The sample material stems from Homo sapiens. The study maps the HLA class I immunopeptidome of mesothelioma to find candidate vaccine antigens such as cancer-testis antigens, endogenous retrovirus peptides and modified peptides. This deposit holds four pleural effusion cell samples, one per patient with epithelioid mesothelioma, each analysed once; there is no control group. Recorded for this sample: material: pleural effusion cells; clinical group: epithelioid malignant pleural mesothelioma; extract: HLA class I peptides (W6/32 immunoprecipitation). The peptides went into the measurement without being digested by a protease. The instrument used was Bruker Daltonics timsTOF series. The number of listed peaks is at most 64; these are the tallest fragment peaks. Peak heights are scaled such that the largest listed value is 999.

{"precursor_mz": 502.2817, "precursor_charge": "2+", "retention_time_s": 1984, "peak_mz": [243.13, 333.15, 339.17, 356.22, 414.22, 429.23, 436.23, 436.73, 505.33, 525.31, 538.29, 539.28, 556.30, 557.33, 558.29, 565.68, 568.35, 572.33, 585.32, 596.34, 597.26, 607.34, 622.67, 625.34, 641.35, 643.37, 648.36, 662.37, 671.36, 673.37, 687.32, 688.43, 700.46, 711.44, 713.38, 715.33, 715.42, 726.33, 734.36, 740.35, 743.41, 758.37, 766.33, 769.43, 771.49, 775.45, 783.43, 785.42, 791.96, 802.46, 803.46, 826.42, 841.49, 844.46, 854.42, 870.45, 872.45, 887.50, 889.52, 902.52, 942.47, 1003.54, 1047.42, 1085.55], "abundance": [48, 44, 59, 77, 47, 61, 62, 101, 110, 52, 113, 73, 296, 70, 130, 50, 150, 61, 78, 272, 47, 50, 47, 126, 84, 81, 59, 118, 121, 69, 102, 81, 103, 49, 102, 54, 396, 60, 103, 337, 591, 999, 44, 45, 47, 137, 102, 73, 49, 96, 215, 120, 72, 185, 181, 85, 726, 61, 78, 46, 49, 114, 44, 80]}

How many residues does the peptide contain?
The peptide has 10 residues.

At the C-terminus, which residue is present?
Leucine or isoleucine, L/I.

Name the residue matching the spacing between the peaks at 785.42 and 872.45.
A gap of 87.03 fits serine (S), residue mass 87.03.

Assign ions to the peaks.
{"688.43": "y7", "803.46": "y8 +D", "429.23": "b4", "585.32": "b6 +VG", "785.42": "b8 +IS", "872.45": "b9 +S", "557.33": "y6-H2O", "844.46": "a9"}

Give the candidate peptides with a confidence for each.
SIDIVGISSL
ID confidence: fairly confident, 95%

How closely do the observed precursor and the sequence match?
A theoretical m/z of 502.2871 puts the error at -10.8 ppm.

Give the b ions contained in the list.
b4, b6, b8 and b9.

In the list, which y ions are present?
y7 and y8.